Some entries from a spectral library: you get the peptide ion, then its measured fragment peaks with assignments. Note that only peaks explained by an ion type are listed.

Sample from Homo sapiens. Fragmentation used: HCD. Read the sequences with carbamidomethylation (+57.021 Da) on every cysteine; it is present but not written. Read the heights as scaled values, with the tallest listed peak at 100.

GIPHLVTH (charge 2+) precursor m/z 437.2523
(110.072,40) [imm(H)]
(143.118,70) [a2]
(156.077,68) [y1]
(183.113,24) [internal VT-H2O]
(201.124,22) [internal VT]
(207.125,15) [internal PH-CO]
(235.120,100) [internal PH]
(239.115,15) [y2-H2O]
(251.150,7) [internal HL]
(257.125,32) [y2]
(303.672,81) [y5++]
(343.195,14) [y6-H2O++]
(348.203,8) [internal IPH]
(350.221,7) [internal HLV]
(352.199,80) [y6++]
(356.194,20) [y3]
(447.276,13) [internal PHLV]
(451.266,7) [y4-H2O]
(469.277,42) [y4]
(548.322,12) [internal PHLVT]
(606.338,21) [y5]
(703.396,26) [y6]
ID confidence: almost certain, 99%

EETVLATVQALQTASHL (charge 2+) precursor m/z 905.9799
(101.071,22) [imm(Q)]
(102.055,24) [a1]
(110.072,78) [imm(H)]
(259.093,24) [b2]
(342.129,86) [b3-H2O]
(360.141,28) [b3]
(427.231,16) [y4]
(441.200,100) [b4-H2O]
(528.277,26) [y5]
(554.284,28) [b5-H2O]
(611.324,14) [y12-H2O++]
(625.320,18) [b6-H2O]
(638.331,16) [y6-H2O]
(656.339,23) [y6]
(726.361,23) [b7-H2O]
(769.422,22) [y7]
(840.452,27) [y8]
(951.499,26) [y9-NH3]
(968.509,51) [y9]
(1067.581,26) [y10]
(1168.628,97) [y11]
(1239.661,88) [y12]
(1352.736,57) [y13]
ID confidence: almost certain, 99%

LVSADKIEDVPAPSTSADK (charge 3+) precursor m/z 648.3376
(129.103,24) [y1-H2O]
(147.114,9) [y1]
(185.165,63) [a2]
(213.160,23) [b2]
(244.130,8) [y2-H2O]
(274.104,5) [internal SAD]
(353.176,22) [y7++]
(402.198,6) [y4-H2O]
(420.210,7) [y4]
(437.220,17) [y9++]
(486.255,7) [b5]
(521.256,9) [y5]
(559.238,11) [internal PSTSAD]
(608.288,11) [y6]
(687.328,7) [y7-H2O]
(705.342,100) [y7]
(759.352,18) [y8-NH3]
(776.374,20) [y8]
(865.925,11) [y17++]
(873.432,75) [y9]
(971.507,32) [b9]
(1070.582,12) [b10]
(1087.523,7) [y11]
(1216.562,6) [y12]
(1217.573,6) [y12 13C]
ID confidence: almost certain, 99%

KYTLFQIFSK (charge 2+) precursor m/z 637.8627
(101.072,4) [imm(Q)]
(101.108,5) [a1]
(120.081,30) [imm(F)]
(129.103,100) [y1-H2O]
(130.087,9) [y1-NH3]
(136.076,10) [imm(Y)]
(147.113,15) [y1]
(187.145,3) [internal TL-CO]
(215.140,4) [internal TL]
(216.135,5) [y2-H2O]
(233.165,10) [internal LF-CO]
(234.146,17) [y2]
(261.160,4) [internal LF]
(274.156,4) [b2-H2O]
(275.140,4) [b2-NH3]
(276.133,5) [internal FQ]
(292.166,10) [b2]
(381.214,13) [y3]
(389.218,5) [internal LFQ]
(490.272,4) [internal TLFQ]
(494.299,6) [y4]
(622.360,5) [y5]
(628.855,8) [p-H2O++]
(629.354,11) [p-NH3++]
(653.369,3) [b5]
(769.427,12) [y6]
(781.426,5) [b6]
(882.512,9) [y7]
(894.516,6) [b7]
(983.559,28) [y8]
(1041.587,4) [b8]
(1128.620,3) [b9]
(1146.622,19) [y9]
ID confidence: almost certain, 99%

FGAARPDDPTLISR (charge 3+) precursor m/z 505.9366
(120.081,100) [imm(F)]
(158.093,5) [y1-NH3]
(175.120,20) [y1]
(177.103,10) [a2]
(205.098,15) [b2]
(213.088,2) [internal PD]
(215.140,2) [internal TL]
(245.125,6) [y2-NH3]
(262.154,7) [y2]
(276.136,2) [b3]
(328.113,1) [internal PDD]
(356.205,5) [internal GAAR]
(375.236,10) [y3]
(488.323,11) [y4]
(589.372,8) [y5]
(656.355,4) [y12++]
(668.408,11) [y6-H2O]
(684.867,10) [y13++]
(686.422,44) [y6]
(715.358,1) [b7]
(801.453,2) [y7]
(830.380,6) [b8]
(1013.526,4) [y9]
ID confidence: almost certain, 99%

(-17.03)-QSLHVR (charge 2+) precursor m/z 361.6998
(110.072,52) [imm(H)]
(112.087,2) [imm(R-NH3)]
(158.092,7) [y1-NH3]
(171.076,6) [a2]
(175.119,64) [y1]
(199.071,3) [b2]
(223.155,3) [internal LH-CO]
(237.135,3) [internal HV]
(251.149,6) [internal LH]
(257.161,6) [y2-NH3]
(262.669,15) [y4++]
(274.187,100) [y2]
(306.184,8) [y5++]
(352.697,10) [p-H2O++]
(394.220,5) [y3-NH3]
(411.246,72) [y3]
(421.219,36) [a4]
(449.214,34) [b4]
(520.286,6) [a5]
(524.332,17) [y4]
(548.281,3) [b5]
(611.362,2) [y5]
ID confidence: almost certain, 99%